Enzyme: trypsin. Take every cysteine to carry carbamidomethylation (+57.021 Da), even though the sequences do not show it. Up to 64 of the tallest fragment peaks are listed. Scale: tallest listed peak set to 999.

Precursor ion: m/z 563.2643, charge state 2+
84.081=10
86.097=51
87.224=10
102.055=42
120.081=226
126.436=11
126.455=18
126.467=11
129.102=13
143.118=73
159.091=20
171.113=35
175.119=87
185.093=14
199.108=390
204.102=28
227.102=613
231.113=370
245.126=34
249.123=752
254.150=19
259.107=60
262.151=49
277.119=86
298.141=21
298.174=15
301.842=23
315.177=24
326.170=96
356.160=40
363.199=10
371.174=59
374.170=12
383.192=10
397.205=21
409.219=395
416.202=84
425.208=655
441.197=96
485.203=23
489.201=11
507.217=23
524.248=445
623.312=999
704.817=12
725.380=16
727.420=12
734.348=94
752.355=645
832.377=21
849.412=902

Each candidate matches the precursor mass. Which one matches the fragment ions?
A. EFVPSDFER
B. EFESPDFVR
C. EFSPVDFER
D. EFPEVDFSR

D fits best.

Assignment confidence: 0.99
Annotation:
ion	m/z
a1	102.055
imm F	120.081
y1	175.119
int PE-CO	199.108
int PE	227.102
y2-NH3	245.126
a2	249.123
b2-H2O	259.107
y2	262.151
b2	277.119
int PEV	326.170
b3-H2O	356.160
b3	374.170
y3	409.219
y7-H2O^2	416.202
y7^2	425.208
int PEVD	441.197
b4-H2O	485.203
y4-NH3	507.217
y4	524.248
y5	623.312
y6-H2O	734.348
y6	752.355
y7-NH3	832.377
y7	849.412